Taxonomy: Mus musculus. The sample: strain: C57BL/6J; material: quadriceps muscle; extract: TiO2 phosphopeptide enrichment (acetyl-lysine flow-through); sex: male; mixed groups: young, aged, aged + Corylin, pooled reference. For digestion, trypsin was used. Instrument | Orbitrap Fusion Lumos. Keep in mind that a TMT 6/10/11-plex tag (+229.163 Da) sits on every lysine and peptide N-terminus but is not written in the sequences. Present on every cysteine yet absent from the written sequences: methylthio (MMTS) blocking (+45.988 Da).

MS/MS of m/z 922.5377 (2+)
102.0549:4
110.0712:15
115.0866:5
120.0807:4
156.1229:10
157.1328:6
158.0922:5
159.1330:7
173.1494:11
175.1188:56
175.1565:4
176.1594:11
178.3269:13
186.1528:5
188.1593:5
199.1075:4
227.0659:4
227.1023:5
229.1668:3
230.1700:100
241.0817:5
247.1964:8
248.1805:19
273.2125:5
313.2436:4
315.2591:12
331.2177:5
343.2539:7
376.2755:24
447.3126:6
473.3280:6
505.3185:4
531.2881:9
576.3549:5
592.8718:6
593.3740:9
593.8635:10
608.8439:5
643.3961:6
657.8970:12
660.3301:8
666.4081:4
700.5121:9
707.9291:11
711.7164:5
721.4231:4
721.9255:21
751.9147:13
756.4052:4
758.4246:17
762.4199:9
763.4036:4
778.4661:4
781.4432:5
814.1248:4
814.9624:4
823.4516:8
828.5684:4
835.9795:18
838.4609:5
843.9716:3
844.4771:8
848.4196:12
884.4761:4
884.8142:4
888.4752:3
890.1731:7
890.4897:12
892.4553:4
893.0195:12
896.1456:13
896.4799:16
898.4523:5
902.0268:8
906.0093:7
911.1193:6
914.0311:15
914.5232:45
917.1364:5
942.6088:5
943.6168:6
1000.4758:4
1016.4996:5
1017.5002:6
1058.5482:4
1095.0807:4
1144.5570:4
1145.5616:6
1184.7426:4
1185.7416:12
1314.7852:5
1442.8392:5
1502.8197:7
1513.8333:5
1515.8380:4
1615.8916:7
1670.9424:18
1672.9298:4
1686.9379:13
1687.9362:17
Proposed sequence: LKQNLEEQLDR
Match probability: 0.99
Mods: only the fixed ones
Elemental formula: C74[13C]8H140N20[15N]2O25
Precursor error: +2.1 ppm
Cleavages seen: 8 of 10
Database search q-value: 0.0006
Taxon: Mus musculus
Neutral mass: 1843.061 Da
Explained peaks:
ion	m/z
imm(E)	102.05
y1-17	158.09
y1	175.12
cleaved tag	230.17
a1	315.26
b1	343.25
y4	531.29
b6^2+	592.87
y5	660.33
b2	700.51
b8^2+	721.42
b3	828.57
b4	942.61
b4 iso1	943.62
y8	1016.50
y8 iso1	1017.50
y9	1144.56
b6	1184.74